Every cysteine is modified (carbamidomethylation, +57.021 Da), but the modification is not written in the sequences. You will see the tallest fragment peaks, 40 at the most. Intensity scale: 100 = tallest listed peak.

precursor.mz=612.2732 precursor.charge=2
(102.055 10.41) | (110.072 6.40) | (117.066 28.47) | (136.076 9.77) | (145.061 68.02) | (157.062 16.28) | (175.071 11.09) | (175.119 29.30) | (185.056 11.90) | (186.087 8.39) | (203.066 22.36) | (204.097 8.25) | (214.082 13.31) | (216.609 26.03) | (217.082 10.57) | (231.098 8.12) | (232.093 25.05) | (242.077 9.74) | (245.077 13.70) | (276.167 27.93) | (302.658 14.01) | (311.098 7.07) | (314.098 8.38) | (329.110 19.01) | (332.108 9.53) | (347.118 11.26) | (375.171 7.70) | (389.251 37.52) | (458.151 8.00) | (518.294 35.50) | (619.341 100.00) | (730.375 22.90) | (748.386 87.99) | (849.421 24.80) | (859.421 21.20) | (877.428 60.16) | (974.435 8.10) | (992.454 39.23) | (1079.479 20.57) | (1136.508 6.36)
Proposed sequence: SGSDEETELTR
Chance of being right: 99%
Modifications: none; Molecular formula: C47H78N14O24; Precursor error: +0.4 ppm; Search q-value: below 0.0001; Protein match: cAMP-dependent protein kinase type II regulatory subunit (EmuJ_000775600, A0A068Y6M8); Organism: Echinococcus multilocularis; Measured neutral mass: 1222.532 Da
Explained peaks: {"y_5": 619.341, "y_6": 748.386, "b_2": 145.061, "y_7": 877.428, "y_8": 992.454, "y_3": 389.251, "y_4": 518.294, "y_1": 175.119, "a_2": 117.066, "y_2": 276.167, "b_3": 232.093, "y_6-H2O": 730.375, "SD internal": 203.066, "y_7-H2O": 859.421, "y_9": 1079.479, "b_4-H2O": 329.110, "DE internal": 245.077, "b_3-H2O": 214.082, "SD-H2O internal": 185.056, "b_4": 347.118, "SD-CO internal": 175.071, "DE-CO internal": 217.082, "Imm-E": 102.055, "SDE internal": 332.108, "SDE-H2O internal": 314.098, "a_3": 204.097, "ET internal": 231.098, "y_8-H2O": 974.435, "b_5-H2O": 458.151, "y_10": 1136.508}

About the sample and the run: This one is from Echinococcus multilocularis. Recorded for this sample: material: metacestode vesicle tissue; method: nanoLC C18, Q Exactive, data-dependent label-free. Digestion: trypsin. The technique used to fragment the peptides was HCD.